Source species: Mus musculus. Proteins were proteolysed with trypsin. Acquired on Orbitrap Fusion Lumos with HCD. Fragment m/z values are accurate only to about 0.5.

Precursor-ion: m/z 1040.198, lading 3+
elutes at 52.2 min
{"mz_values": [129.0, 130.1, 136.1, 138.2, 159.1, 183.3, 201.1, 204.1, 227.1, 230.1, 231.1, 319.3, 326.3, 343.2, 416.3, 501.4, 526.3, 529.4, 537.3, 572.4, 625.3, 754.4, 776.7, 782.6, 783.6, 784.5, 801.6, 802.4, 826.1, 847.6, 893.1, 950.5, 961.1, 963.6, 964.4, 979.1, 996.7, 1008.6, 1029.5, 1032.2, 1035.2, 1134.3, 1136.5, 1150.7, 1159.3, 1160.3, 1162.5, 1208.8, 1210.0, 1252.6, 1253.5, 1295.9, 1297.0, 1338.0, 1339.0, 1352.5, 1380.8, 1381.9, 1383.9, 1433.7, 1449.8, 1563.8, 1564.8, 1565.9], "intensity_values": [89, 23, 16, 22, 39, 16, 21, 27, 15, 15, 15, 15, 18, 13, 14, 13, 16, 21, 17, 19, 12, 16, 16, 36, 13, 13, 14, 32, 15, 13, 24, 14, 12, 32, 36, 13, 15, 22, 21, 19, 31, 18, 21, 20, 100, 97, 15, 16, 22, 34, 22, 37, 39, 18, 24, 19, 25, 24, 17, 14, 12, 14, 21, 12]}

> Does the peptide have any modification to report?
No, nothing to report.

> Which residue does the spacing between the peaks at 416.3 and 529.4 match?
Observed 113.1, residue mass 113.1, matched to leucine or isoleucine (L/I).

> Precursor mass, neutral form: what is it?
Applying (m/z − 1.00728) × 3 yields 3117.572 Da.

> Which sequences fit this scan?
TEKGLSSVPEVAEVEPTTKADQGLDFAATK
Confidence: very strong, 99%
Alternatives: none in contention

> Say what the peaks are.
129.0	y1-H2O
230.1	y2-H2O
231.1	b2 or y2-NH3
319.3	y3
416.3	b4
501.4	a5
529.4	b5
537.3	y5
782.6	y15++
802.4	b8
950.5	y9
961.1	y18++
963.6	y28+++
996.7	y19++
1136.5	y11
1159.3	y22++
1208.8	y23++
1252.6	y24++
1295.9	y25++
1352.5	y26++
1380.8	y27++
1563.8	y15

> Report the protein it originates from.
Microtubule-associated protein 2 (Map2, P20357), residues 1017 to 1046.